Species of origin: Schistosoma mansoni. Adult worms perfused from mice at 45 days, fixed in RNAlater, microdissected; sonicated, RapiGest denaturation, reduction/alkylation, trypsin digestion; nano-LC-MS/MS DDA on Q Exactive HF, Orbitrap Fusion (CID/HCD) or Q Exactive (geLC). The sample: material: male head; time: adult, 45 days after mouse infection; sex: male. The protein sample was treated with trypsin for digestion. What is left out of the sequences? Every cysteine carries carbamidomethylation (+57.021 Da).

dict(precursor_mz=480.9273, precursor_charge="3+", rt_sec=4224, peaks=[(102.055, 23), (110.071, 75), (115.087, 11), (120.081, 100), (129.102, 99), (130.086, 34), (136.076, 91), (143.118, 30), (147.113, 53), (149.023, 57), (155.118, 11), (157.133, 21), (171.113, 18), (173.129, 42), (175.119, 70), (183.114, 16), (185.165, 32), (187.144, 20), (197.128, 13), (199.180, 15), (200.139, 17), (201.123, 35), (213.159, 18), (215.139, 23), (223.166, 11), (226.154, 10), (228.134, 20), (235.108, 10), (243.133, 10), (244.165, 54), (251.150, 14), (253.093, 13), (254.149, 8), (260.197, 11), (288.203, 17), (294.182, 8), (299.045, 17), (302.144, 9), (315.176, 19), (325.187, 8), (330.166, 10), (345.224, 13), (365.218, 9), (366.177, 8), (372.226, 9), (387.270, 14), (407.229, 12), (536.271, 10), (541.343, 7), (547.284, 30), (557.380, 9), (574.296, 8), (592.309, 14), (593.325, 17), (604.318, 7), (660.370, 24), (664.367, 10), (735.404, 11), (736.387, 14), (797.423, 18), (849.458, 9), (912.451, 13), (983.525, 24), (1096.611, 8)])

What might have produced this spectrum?
KQYTALSIEYPK
Est. probability: 99%
Could also be: none in contention

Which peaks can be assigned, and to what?
imm. E at 102.055; b2-H2O++ at 120.081; y1-H2O at 129.102; y1-NH3 at 130.086; imm. Y at 136.076; y1 at 147.113; y2-H2O at 226.154; y2 at 244.165; int SIE at 330.166; y3 at 407.229; y4 at 536.271; b5-H2O at 574.296; b5 at 592.309; y6 at 736.387
Likely interfering peptide: ESVTLDHISDVAR (3+, m/z 481.25): y1 at 175.119; y3 at 345.224; y5 at 547.284; y6 at 660.370; y7 at 797.423; y8 at 912.451